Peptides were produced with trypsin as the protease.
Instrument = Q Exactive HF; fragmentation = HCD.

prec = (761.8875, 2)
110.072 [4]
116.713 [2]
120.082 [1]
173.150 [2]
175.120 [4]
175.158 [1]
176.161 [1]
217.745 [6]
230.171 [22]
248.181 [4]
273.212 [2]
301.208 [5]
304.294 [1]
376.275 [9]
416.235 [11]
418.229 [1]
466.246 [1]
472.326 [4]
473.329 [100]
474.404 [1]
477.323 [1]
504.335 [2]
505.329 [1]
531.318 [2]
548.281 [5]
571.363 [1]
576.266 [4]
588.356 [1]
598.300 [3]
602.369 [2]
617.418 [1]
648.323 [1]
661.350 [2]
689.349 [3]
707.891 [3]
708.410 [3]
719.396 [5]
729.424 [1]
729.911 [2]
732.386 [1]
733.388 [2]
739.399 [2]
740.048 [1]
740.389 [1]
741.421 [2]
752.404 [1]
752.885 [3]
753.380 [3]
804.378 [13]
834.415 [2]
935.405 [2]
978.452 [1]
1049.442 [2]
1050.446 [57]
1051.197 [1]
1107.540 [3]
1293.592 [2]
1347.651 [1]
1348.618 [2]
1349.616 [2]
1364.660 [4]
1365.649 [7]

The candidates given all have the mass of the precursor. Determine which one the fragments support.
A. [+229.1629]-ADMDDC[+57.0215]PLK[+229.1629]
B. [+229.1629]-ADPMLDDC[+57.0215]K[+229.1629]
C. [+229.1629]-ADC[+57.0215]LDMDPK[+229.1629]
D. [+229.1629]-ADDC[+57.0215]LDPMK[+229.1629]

C: [+229.1629]-ADC[+57.0215]LDMDPK[+229.1629]. Matched b and y ions stand at 4 for A, 4 for B, 12 for C and 6 for D.

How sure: firm, 99%
Assignments: {"230.17": "intact tag", "273.21": "a1", "301.21": "b1", "376.28": "y1", "416.24": "b2", "473.33": "y2", "576.27": "b3", "588.36": "y3", "661.35": "a4", "689.35": "b4", "719.40": "y4", "752.89": "p-H2O²⁺", "753.38": "p-NH3²⁺", "804.38": "b5", "834.42": "y5", "1050.45": "b7", "1107.54": "y7"}